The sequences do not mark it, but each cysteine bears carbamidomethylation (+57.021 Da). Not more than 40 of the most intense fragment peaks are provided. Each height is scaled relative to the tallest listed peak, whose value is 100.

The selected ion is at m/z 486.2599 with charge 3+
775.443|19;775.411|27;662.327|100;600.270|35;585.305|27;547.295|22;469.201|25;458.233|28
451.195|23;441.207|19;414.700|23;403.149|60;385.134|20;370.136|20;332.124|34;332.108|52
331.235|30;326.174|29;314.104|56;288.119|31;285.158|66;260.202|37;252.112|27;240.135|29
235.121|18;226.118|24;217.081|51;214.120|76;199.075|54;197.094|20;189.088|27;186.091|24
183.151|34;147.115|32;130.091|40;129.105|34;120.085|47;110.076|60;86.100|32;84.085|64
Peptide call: VNAVSGGPIDTDALK [0.99]
Modifications: none | Elemental formula: C62H105N17O23 | Theoretical neutral mass: 1455.7569 Da | Mass error: +0.6 ppm | Explained intensity: 52% | Cleavages seen: 9 of 14 | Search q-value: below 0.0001 | Stretches of unproven order: V1-N2, V4-G7, T11-D12
Identified fragments:
| m/z | ion |
|---|---|
| 147.115 | y1 |
| 260.202 | y2 |
| 331.235 | y3 |
| 547.295 | y5 |
| 662.327 | y6 |
| 775.411 | y7 |
| 214.120 | b2 |
| 285.158 | b3 |
| 585.305 | b7 |
| 129.105 | y1-H2O |
| 130.091 | y1-NH3 |
| 197.094 | b2-NH3 |
| 288.119 | int(TDA) |
| 314.104 | int(DTD-H2O) |
| 326.174 | int(PID) |
| 332.108 | int(DTD) |
| 403.149 | int(DTDA) |
| 86.100 | immonium L/I |

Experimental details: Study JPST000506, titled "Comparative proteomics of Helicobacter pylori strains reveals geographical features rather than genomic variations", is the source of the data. Recorded for this sample: organism: Helicobacter pylori. The proteins were cleaved with trypsin.